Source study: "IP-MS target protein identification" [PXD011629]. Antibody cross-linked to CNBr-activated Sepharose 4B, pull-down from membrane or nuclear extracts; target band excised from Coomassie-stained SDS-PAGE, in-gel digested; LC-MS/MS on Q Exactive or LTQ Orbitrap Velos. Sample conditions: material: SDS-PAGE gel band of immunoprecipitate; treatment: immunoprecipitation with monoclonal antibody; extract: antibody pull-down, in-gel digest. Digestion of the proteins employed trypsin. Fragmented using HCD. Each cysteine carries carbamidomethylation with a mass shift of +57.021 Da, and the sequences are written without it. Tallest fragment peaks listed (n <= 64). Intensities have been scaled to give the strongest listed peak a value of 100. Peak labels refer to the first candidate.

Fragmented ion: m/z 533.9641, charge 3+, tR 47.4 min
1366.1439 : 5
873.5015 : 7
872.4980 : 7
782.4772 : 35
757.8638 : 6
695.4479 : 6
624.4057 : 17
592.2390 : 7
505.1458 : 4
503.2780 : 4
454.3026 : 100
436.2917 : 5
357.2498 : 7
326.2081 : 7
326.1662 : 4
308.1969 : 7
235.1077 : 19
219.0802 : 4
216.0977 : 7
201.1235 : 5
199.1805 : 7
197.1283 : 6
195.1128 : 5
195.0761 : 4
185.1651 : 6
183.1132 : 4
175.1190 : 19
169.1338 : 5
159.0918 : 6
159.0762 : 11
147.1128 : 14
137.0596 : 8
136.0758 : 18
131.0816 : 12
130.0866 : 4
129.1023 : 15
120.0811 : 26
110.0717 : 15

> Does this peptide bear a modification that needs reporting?
Yes: oxidation on M6.

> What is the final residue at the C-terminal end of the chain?
K, lysine.

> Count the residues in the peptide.
Residue count: 16.

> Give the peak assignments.
y1 +K	147.11
y3 +PL	357.25
y4 +P	454.30
y6 +GL	624.41
y7 +A	695.45
y8 +S	782.48
b2 +AS	159.08
b6	592.24
y1-H2O	129.10
y1-NH3	130.09
y4-H2O	436.29
a2	131.08
int(IS-H2O)	183.11
int(PP)	195.11
int(IS)	201.12
int(TN)	216.10
int(AM(ox))	219.08
int(LPP)	308.20

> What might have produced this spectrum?
ASTNAM(ox)LISAGLPPLK (confidence 99%)